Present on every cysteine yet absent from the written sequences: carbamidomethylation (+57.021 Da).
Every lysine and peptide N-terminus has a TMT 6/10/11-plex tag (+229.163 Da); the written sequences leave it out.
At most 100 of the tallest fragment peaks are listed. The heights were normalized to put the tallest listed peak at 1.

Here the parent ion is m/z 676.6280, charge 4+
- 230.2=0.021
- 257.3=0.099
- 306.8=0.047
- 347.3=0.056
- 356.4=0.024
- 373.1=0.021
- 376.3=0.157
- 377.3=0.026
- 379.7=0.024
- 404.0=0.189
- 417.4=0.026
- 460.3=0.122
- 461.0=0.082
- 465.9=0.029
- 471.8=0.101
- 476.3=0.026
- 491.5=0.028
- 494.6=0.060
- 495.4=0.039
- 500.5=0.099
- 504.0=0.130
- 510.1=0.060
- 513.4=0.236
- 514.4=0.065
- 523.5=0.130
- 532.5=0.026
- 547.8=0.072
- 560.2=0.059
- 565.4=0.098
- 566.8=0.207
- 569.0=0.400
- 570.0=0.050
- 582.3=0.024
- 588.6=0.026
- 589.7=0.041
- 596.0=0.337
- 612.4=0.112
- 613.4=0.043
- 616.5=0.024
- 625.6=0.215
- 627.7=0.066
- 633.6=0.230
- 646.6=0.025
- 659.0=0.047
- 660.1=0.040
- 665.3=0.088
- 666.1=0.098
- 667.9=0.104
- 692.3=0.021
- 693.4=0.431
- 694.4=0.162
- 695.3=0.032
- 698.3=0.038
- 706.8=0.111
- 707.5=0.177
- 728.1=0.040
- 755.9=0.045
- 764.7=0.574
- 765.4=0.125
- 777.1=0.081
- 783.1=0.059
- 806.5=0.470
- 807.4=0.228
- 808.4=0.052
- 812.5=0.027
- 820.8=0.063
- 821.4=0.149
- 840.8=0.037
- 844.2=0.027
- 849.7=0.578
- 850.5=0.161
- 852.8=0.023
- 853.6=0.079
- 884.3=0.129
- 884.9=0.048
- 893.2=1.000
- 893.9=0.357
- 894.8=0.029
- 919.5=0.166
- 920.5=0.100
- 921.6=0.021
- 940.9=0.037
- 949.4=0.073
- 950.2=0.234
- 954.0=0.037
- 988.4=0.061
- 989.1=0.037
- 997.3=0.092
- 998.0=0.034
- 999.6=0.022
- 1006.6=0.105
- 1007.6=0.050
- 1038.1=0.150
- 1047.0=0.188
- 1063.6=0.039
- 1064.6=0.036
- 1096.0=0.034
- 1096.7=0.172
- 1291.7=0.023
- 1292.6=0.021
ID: YTAQLLSGLDYLHSNSVVHK
Probability: 99%
Calculated mass: 2702.4797 Da
Backbone bonds with an ion: 14 of 19
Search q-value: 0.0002
From protein: eIF-2-alpha kinase GCN2 (EIF2AK4, Q9P2K8)
Residues: 405-424
Taxon: Homo sapiens
Observed mass: 2702.483 Da
Residues whose order the peaks leave open: Y1-A3, S14-V17
Identified fragments:
257.3  y2^2
376.3  y1
377.3  y1 M+1
404.0  b5^2
460.3  b6^2
471.8  y10^3
476.3  b2-18
500.5  y7^2
504.0  b7^2 or y11-18^3
513.4  y2
514.4  y2 M+1
565.4  b3
566.8  y13^3
569.0  y8^2
596.0  y14^3
612.4  y3
613.4  y3 M+1
625.6  y9^2
633.6  y15^3
693.4  b4
694.4  b4 M+1
706.8  y10^2
764.7  y11^2
806.5  b5
807.4  b5 M+1
821.4  y12^2
849.7  y13^2
893.2  y14^2
919.5  b6
920.5  b6 M+1
997.3  b16^2 or y16-18^2
999.6  y7
1006.6  b7
1007.6  b7 M+1
1047.0  b17^2
1063.6  b8
1291.7  b10
1292.6  b10 M+1

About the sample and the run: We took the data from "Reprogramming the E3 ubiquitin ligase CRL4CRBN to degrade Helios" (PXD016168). Sample from Homo sapiens. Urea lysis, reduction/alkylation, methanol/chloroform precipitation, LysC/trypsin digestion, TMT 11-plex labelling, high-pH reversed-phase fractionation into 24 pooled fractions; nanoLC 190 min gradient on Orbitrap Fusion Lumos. Sample details: run type: fraction series; strain: Jurkat; material: cells; health: T-cell acute lymphoblastic leukemia cell line; time: 4 hours; tmt channels: vehicle (DMSO) x3, ALV1 1 µM, ALV2 1 µM; fraction: 5. The protease used was trypsin. Precursors were fragmented using CID; instrument: Orbitrap Fusion Lumos. Expect fragment mass errors of up to 0.5 m/z.